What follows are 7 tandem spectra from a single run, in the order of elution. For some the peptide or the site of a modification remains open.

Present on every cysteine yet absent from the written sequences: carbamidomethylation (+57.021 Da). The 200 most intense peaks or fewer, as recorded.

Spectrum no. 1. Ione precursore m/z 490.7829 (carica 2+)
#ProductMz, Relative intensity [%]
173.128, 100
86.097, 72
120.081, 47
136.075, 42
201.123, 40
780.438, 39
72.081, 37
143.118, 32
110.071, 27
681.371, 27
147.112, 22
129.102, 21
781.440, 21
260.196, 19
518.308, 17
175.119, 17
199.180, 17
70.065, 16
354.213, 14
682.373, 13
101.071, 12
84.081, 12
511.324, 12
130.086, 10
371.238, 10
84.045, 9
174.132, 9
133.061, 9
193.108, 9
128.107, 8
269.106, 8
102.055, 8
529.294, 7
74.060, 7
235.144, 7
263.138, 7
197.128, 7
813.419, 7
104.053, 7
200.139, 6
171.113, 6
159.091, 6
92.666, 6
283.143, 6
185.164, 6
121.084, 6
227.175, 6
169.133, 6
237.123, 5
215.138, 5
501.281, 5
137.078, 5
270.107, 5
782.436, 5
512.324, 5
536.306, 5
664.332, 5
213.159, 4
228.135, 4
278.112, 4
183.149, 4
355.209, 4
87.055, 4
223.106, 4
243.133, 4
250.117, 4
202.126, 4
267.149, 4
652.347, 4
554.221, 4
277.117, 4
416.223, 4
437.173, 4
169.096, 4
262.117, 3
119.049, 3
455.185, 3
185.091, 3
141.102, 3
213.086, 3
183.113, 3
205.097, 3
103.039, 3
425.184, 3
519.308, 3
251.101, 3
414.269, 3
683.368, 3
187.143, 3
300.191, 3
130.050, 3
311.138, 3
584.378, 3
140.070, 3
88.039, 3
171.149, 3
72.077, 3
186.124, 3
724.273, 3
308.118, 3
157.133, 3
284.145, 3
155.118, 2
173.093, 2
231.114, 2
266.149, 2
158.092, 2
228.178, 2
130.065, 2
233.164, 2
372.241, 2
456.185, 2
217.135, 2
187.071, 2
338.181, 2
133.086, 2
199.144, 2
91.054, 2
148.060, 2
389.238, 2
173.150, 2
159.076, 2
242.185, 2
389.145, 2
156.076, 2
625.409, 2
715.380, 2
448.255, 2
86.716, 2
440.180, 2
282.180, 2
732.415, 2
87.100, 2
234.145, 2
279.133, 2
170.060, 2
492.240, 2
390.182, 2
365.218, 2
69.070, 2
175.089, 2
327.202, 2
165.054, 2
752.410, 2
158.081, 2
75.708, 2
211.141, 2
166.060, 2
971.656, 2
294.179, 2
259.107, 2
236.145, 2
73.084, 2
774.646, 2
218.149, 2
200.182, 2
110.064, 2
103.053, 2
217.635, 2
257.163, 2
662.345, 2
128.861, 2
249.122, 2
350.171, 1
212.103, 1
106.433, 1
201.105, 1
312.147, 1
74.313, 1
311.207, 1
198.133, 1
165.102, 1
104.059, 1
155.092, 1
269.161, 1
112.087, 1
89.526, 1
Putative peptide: TVVYFPVR
Confidence in the match: secure
Modified residues: none
Calculated monoisotopic mass: 979.5491 Da
Bond coverage: 5 of 7
From protein: Glutathione S-transferase P (GSTP1, P09211)
Residues the ladder does not order: T1-V2, P6-V7
Peak identities: imm. P = 70.065, imm. V = 72.081, imm. V isotope = 73.084, a1 = 74.060, imm. R-NH3 = 112.087, imm. F = 120.081, imm. F isotope = 121.084, imm. Y = 136.075, imm. Y isotope = 137.078, y1-NH3 = 158.092, int PV-CO = 169.133, int VV-CO = 171.149, a2 = 173.128, a2 isotope = 174.132, y1 = 175.119, b2-H2O = 183.113, int PV = 197.128, int PV isotope = 198.133, int VV = 199.144, b2 = 201.123, b2 isotope = 202.126, int VY-CO = 235.144, int VY-CO isotope = 236.145, y2-NH3 = 257.163, int VY = 263.138, b3-H2O = 282.180, int YF-CO = 283.143, int YF-CO isotope = 284.145, b3 = 300.191, int YF = 311.138, y3-NH3 = 354.213, y3 = 371.238, y3 isotope = 372.241, y4-NH3 = 501.281, y4 = 518.308, y4 isotope = 519.308, y5 = 681.371, y5 isotope = 682.373, y6 = 780.438, y6 isotope = 781.440

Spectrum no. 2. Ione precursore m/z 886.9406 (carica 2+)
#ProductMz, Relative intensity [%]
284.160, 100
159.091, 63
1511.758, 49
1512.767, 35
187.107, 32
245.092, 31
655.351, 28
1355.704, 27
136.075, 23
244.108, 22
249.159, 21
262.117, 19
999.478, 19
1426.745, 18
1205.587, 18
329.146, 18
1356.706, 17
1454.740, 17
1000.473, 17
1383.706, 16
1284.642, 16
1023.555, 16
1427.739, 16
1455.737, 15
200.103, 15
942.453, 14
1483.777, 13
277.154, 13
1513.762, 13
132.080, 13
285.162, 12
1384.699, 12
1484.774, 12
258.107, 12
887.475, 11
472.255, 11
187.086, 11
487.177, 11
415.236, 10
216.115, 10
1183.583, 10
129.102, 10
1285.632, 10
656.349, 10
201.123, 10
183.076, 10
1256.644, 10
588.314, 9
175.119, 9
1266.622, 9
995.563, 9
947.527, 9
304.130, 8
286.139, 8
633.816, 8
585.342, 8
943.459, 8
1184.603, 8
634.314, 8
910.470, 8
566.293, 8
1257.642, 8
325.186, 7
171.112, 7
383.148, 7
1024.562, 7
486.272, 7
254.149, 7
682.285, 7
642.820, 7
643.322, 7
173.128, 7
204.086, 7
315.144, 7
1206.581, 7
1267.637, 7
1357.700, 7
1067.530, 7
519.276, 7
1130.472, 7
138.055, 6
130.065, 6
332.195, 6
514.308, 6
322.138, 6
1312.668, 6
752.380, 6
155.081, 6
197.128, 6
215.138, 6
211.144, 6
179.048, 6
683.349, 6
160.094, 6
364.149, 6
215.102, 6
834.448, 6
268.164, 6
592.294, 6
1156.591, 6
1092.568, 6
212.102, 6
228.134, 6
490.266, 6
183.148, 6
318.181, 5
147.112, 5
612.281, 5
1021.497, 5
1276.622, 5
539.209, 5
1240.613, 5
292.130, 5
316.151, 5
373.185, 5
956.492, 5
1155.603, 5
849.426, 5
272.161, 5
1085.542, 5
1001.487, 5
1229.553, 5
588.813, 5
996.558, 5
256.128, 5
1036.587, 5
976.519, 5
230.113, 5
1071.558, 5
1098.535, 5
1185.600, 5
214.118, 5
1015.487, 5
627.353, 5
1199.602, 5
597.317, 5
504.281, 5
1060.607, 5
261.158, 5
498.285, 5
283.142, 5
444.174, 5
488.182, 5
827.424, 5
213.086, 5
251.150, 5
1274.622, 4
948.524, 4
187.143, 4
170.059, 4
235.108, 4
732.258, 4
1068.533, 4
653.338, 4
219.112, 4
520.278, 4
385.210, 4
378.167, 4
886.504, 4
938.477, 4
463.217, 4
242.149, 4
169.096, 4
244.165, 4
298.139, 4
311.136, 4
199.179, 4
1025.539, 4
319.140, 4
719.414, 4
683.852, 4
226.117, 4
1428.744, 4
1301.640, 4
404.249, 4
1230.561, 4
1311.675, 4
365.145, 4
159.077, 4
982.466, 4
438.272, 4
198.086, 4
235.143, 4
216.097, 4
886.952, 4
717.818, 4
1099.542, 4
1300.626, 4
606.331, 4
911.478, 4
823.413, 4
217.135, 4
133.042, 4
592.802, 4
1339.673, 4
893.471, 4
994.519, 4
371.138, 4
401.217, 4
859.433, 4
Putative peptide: AQEGLRPGTLCTVAGWG
Confidence in the match: secure
Modified residues: only the fixed ones
Calculated monoisotopic mass: 1771.8676 Da
Bond coverage: 12 of 16
From protein: Cathepsin G (CTSG, P08311)
Residues the ladder does not order: A1-Q2, G4-L5, P7-T9
Peak identities: imm. C(cam) = 133.042, imm. W = 159.091, imm. W isotope = 160.094, b2-NH3 = 183.076, b2 = 200.103, int VAG = 228.134, y2-H2O = 244.108, int GTL-H2O = 254.149, int PGT = 256.128, y2 = 262.117, int GTL = 272.161, b3-H2O = 311.136, int AGW = 315.144, y3 = 319.140, b3 = 329.146, b11 2+ = 592.294, a6 = 627.353, b12-H2O 2+ = 633.816, b12-H2O 2+ isotope = 634.314, b12 2+ = 642.820, b12 2+ isotope = 643.322, b6 = 655.351, b6 isotope = 656.349, b13-H2O 2+ = 683.349, b13-H2O 2+ isotope = 683.852, b16 2+ = 849.426, b9 = 910.470, b9 isotope = 911.478, a10 = 995.563, b10 = 1023.555, b10 isotope = 1024.562, b11 = 1183.583, a12 = 1256.644, a12 isotope = 1257.642, b12-H2O = 1266.622, y12 = 1274.622, b12 = 1284.642, a13 = 1355.704, a13 isotope = 1356.706, a13 2nd isotope = 1357.700, b13 = 1383.706, b13 isotope = 1384.699, y14-H2O = 1426.745, y14-H2O isotope = 1427.739, y14-H2O 2nd isotope = 1428.744, b14 = 1454.740, b14 isotope = 1455.737, b15 = 1511.758, b15 isotope = 1512.767, b15 2nd isotope = 1513.762

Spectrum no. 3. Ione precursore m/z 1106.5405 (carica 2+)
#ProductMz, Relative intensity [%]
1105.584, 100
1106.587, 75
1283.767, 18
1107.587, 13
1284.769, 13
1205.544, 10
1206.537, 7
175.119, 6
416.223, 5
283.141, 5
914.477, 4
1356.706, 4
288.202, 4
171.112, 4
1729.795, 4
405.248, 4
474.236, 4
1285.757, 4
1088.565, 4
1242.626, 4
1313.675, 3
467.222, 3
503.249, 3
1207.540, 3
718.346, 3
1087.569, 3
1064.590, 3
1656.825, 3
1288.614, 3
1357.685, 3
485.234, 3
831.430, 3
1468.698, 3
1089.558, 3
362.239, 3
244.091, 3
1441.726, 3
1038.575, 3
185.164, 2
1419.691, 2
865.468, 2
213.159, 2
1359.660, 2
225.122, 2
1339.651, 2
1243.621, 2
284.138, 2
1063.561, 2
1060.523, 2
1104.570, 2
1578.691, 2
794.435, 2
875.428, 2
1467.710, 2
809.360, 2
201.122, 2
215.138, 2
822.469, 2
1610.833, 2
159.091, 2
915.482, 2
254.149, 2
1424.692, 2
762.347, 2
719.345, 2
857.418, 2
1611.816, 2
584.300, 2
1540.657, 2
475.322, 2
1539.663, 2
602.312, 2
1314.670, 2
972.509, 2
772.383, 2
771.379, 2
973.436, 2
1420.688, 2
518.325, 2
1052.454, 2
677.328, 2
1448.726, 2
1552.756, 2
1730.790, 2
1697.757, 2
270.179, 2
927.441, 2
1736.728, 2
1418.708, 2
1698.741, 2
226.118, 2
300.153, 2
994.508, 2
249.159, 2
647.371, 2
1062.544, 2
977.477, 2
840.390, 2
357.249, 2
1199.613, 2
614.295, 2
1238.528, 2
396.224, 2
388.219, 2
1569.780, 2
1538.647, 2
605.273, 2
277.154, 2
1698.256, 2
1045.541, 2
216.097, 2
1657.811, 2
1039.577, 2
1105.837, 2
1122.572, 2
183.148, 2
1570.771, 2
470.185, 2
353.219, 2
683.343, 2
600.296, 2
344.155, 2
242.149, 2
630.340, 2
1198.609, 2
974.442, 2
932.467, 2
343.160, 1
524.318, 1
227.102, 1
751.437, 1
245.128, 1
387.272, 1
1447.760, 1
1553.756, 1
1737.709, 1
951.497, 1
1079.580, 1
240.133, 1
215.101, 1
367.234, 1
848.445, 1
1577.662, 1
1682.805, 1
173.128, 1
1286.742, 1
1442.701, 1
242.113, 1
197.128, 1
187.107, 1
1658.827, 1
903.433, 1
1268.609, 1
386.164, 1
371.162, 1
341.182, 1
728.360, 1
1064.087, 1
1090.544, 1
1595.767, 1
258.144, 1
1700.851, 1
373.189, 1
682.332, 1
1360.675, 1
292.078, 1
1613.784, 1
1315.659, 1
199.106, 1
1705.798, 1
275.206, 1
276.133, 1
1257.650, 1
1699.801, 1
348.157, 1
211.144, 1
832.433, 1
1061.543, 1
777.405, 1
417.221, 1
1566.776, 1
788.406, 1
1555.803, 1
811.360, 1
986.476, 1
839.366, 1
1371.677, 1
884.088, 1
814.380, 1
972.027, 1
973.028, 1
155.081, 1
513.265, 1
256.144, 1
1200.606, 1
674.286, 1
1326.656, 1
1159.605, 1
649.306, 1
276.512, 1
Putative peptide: GIVDQSQQAYQEAFEISK[Carbamyl]K
Confidence in the match: favoured
Alternative assignments: GIVDQSQQAYQEAFEISKK[Carbamyl] (outside chance)
The doubt is over which residue is modified.
From protein: 14-3-3 protein zeta/delta (YWHAZ, P63104)
Peak identities under the best match: b2 = 171.112, b3 = 270.179, y3-NH3 = 388.219, y3 = 405.248, b5 = 513.265, y4 = 518.325, b6 = 600.296, y5-NH3 = 630.340, y5 = 647.371, b7 = 728.360, y6-NH3 = 777.405, y6 = 794.435, y7-NH3 = 848.445, y7 = 865.468, b9 = 927.441, y8-NH3 = 977.477, y8 = 994.508, y9-H2O = 1104.570, y9 = 1122.572, y10-NH3 = 1268.609, y11-NH3 = 1339.651, y12-NH3 = 1467.710, y13-NH3 = 1595.767, y14-NH3 = 1682.805, y14 = 1699.801

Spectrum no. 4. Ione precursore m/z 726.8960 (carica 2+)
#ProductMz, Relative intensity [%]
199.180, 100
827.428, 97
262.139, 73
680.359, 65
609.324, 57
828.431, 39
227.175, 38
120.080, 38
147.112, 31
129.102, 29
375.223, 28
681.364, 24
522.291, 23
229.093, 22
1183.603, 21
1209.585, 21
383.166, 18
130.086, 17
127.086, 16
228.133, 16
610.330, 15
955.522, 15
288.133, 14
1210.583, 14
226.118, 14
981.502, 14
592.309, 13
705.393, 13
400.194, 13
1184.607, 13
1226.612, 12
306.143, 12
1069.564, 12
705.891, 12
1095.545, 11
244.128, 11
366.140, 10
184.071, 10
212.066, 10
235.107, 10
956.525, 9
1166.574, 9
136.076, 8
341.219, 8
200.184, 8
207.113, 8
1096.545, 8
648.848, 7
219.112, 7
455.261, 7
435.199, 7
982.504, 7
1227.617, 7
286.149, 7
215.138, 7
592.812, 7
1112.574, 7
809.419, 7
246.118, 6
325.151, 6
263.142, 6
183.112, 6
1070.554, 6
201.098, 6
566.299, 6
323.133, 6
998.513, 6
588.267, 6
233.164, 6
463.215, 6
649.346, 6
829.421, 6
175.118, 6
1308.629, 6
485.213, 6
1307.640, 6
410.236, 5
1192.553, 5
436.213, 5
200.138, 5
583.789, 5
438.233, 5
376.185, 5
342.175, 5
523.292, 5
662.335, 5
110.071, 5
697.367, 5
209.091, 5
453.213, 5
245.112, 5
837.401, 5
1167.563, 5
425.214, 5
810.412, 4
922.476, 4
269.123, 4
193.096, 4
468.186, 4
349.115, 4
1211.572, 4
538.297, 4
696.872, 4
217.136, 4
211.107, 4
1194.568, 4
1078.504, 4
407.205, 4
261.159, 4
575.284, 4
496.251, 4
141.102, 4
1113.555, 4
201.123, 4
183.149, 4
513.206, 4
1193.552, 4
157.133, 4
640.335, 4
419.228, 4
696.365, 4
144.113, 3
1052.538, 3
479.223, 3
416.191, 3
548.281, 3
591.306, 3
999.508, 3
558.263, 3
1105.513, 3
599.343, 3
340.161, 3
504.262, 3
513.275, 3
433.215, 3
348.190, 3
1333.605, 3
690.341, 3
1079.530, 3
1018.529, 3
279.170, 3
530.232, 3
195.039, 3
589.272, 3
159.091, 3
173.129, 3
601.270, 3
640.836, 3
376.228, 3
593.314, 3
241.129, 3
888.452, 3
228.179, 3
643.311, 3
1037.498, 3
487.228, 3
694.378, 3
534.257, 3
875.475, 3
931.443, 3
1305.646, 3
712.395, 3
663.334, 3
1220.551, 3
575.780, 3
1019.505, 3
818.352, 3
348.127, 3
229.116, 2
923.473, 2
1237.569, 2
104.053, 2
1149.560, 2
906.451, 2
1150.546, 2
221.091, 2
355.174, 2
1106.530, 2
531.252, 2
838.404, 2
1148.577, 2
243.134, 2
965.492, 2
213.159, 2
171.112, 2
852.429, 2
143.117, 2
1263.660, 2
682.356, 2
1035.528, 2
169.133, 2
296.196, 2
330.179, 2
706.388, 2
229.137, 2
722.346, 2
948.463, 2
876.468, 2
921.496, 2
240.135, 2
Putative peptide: LLNNK[Carbamyl]FASFIDK
Confidence in the match: probable
Modified residues: carbamylation on K5
Calculated monoisotopic mass: 1451.7773 Da
Bond coverage: 10 of 11
From protein: Keratin, type II cytoskeletal 4 (KRT4, P19013)
Residues the ladder does not order: none
Peak identities: imm. F = 120.080, y1-H2O = 129.102, y1-NH3 = 130.086, y1 = 147.112, a2 = 199.180, int LN-CO = 200.138, a2 isotope = 200.184, int NN-CO = 201.098, int ID-CO = 201.123, int SF-CO = 207.113, int FA = 219.112, b2 = 227.175, int LN = 228.133, b2 isotope = 228.179, int NN = 229.093, int ID = 229.116, int FI-CO = 233.164, int SF = 235.107, y2-H2O = 244.128, y2-NH3 = 245.112, int FI = 261.159, y2 = 262.139, y2 isotope = 263.142, int NK[Carbamyl] = 286.149, int FAS-H2O = 288.133, int FAS = 306.143, int SFI-H2O = 330.179, b3 = 341.219, int LNN = 342.175, int SFI = 348.190, y3 = 375.223, int FID = 376.185, y3 isotope = 376.228, int NNK[Carbamyl] = 400.194, int ASFI = 419.228, int NK[Carbamyl]F = 433.215, b4-NH3 = 438.233, int FASF = 453.213, b4 = 455.261, int SFID = 463.215, int LNNK[Carbamyl] = 513.275, y4 = 522.291, y4 isotope = 523.292, y9-NH3 2+ = 548.281, y5-H2O = 591.306, y5 = 609.324, y5 isotope = 610.330, y6 = 680.359, y6 isotope = 681.364, y7-H2O = 809.419, y7 = 827.428, y7 isotope = 828.431, y8-NH3 = 981.502, y8-NH3 isotope = 982.504, y9-NH3 = 1095.545, y9-NH3 isotope = 1096.545, y9 = 1112.574, y10-NH3 = 1209.585, y10-NH3 isotope = 1210.583, y10 = 1226.612, y10 isotope = 1227.617

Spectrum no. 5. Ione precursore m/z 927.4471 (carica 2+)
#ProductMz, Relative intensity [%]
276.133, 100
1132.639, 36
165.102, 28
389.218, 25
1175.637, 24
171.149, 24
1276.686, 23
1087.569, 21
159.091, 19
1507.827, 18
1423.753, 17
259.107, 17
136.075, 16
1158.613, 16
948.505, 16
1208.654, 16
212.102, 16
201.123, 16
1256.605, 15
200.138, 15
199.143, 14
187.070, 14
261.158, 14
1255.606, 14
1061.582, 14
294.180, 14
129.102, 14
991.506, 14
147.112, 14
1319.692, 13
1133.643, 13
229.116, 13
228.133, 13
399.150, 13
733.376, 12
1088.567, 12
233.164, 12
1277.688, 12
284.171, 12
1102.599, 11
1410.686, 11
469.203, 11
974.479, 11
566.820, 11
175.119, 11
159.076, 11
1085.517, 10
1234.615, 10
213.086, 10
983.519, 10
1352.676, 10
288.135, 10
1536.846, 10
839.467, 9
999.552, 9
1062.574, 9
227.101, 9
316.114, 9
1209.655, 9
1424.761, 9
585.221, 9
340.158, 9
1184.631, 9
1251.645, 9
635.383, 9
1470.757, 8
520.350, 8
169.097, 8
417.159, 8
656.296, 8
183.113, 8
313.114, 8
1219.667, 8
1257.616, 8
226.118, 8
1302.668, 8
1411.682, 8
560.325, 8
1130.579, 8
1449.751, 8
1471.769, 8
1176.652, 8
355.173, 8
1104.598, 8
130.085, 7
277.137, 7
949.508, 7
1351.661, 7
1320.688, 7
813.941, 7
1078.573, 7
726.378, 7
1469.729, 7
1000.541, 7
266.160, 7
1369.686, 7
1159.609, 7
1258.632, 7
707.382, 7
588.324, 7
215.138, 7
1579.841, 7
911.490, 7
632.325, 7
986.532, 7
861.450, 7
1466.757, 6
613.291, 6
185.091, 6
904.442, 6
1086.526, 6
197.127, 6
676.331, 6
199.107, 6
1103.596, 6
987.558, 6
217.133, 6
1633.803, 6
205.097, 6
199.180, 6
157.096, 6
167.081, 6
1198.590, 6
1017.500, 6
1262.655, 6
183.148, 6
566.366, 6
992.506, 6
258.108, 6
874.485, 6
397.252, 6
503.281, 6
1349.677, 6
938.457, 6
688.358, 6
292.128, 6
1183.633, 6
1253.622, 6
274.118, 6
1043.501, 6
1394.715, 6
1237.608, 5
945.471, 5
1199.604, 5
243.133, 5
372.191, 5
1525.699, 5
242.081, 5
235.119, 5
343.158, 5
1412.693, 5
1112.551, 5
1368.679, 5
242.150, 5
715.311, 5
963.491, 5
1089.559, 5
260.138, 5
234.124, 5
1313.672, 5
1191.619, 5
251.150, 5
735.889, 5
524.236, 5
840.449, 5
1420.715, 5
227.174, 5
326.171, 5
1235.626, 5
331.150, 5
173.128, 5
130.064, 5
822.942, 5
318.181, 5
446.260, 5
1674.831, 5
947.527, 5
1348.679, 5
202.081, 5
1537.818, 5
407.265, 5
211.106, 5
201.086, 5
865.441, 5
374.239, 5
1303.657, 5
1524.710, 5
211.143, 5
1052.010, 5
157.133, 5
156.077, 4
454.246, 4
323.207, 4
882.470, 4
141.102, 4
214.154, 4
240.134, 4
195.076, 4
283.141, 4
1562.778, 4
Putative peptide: DAETWFLSK[Carbamyl]TEELNK
Confidence in the match: probable
Modified residues: carbamylation on K9
Calculated monoisotopic mass: 1852.8843 Da
Bond coverage: 12 of 14
From protein: Keratin, type I cytoskeletal 16 (KRT16, P08779)
Residues the ladder does not order: D1-A2, S8-K9
Peak identities: y1-H2O = 129.102, y1-NH3 = 130.085, y1 = 147.112, a2 = 159.076, imm. W = 159.091, b2 = 187.070, y2 = 261.158, b3 = 316.114, y3 = 374.239, b4-H2O = 399.150, b4 = 417.159, y4 = 503.281, b5-H2O = 585.221, y5 = 632.325, y6 = 733.376, y8-NH3 = 974.479, y8 = 991.506, y8 isotope = 992.506, y9-NH3 = 1087.569, y9-NH3 isotope = 1088.567, y9 = 1104.598, y10-NH3 = 1234.615, y10-NH3 isotope = 1235.626, y10 = 1251.645, y11-NH3 = 1420.715

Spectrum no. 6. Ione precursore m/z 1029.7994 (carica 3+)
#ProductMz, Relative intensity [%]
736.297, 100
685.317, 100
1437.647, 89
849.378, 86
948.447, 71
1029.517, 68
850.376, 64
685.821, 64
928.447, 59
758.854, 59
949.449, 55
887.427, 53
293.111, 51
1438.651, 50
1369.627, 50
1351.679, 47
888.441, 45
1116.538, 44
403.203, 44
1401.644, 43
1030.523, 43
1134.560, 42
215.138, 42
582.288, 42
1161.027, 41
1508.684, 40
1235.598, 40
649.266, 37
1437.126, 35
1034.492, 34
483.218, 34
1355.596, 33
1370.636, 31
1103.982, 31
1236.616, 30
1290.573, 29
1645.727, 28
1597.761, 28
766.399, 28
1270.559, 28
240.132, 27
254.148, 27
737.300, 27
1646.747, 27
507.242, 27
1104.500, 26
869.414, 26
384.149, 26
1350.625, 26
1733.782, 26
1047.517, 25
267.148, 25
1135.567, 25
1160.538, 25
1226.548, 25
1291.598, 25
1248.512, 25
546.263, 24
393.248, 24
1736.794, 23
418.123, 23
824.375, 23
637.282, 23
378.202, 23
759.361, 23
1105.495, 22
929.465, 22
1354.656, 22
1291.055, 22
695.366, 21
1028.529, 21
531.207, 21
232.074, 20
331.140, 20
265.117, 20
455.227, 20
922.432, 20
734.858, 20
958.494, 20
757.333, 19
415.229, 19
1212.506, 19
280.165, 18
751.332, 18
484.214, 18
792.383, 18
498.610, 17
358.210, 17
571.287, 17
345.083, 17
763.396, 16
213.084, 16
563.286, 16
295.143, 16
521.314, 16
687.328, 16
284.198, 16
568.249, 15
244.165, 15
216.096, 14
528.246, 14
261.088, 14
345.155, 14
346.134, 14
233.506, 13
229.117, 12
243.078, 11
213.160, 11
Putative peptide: TLYEMELSQMQSHASDTSVVLSMDNNR selected as M+1
Confidence in the match: probable
Modified residues: none
Calculated monoisotopic mass: 3085.3791 Da
Bond coverage: 18 of 26
From protein: Keratin, type II cytoskeletal 2 oral (KRT76, Q01546)
Residues the ladder does not order: T1-L2, M5-E6, S8-M10, Q11-S12, M23-D24, N25-R27
Peak identities: b2 = 215.138, b3 = 378.202, y3 = 403.203, b4 = 507.242, y5 = 649.266, y6 = 736.297, y6 isotope = 737.300, y7 = 849.378, y7 isotope = 850.376, y17-NH3 2+ = 922.432, y8 = 948.447, y8 isotope = 949.449, y9 = 1047.517, y20 2+ = 1103.982, y10-H2O = 1116.538, y10 = 1134.560, y10 isotope = 1135.567, y21 2+ = 1160.538, b10 = 1226.548, y11 = 1235.598, y23 2+ = 1290.573, y12 = 1350.625, y13 = 1437.647, y13 isotope = 1438.651, y14 = 1508.684, y15 = 1645.727

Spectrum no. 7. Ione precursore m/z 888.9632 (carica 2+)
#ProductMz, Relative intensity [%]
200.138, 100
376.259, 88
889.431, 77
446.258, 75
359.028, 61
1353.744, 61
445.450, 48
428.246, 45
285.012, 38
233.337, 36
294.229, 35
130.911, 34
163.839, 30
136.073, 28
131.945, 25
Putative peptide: AKLDSAQ[Deamidated]LEGDLSLADK selected as M+2
Confidence in the match: outside chance
Alternative assignments: AKLDSAQLEGDLSLADK selected as M+3 (outside chance)
Either deamidation, or the instrument picked a heavier isotope.
Peak identities under the best match: b2 = 200.138, b4 = 428.246, y4 = 446.258

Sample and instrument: Sampled organism(s): Homo sapiens. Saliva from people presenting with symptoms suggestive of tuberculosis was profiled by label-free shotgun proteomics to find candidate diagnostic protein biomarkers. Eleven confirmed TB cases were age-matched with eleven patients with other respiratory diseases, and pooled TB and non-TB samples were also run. Salivary proteins methanol/chloroform precipitated, FASP trypsin digestion, C18 desalting; nanoLC C18 (60 min 6-40% acetonitrile gradient) on Q Exactive Orbitrap, top-10 data-dependent acquisition, positive mode. Experimental condition: material: saliva. Digestion: trypsin. Setup: Q Exactive, HCD.